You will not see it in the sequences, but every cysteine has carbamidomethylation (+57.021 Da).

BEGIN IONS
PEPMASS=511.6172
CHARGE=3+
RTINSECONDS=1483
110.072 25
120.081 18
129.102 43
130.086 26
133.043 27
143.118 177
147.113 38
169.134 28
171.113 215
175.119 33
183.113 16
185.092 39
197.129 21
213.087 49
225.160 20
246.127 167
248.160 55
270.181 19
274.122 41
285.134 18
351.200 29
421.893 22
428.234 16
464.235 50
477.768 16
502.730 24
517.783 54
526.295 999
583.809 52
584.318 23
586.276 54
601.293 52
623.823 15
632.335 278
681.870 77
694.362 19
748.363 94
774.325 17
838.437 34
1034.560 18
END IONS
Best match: AVVPDPVLRPCPGR
Reliability: 0.99
Mods: only the fixed ones; Theoretical neutral mass: 1531.8293 Da; Precursor error: +0.3 ppm; Cleavages seen: 8 of 13; Residues whose order the peaks leave open: A1-V2, L8-R9, P10-G13
Fragment assignments: 526.295: y9++; 632.335: y11++; 171.113: b2; 143.118: a2; 681.870: y12++; 517.783: y9-NH3++; 586.276: y5; 583.809: y10++; 213.087: internal PD; 185.092: internal PD-CO; 838.437: y7-NH3; 175.119: y1; 169.134: internal VP-CO; 133.043: C(cam) immonium; 421.893: y11+++; 197.129: internal VP; 270.181: b3; 1034.560: y9-NH3; 477.768: y8++; 428.234: y7++; 623.823: y11-NH3++

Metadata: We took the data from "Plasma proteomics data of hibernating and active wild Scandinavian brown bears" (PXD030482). Sample species: Ursus arctos arctos. EDTA plasma denatured with deoxycholate, reduced, alkylated, 50K MWCO filtration, permeate trypsin digested, StageTip desalted; nanoLC (C18, 60 min gradient) Q Exactive HF, data-dependent top-20 HCD, positive mode. The sample: material: blood plasma (EDTA); extract: 50K MWCO filter permeate. Proteins were proteolysed with trypsin. Instrument used: Q Exactive HF. Fragmentation used: HCD.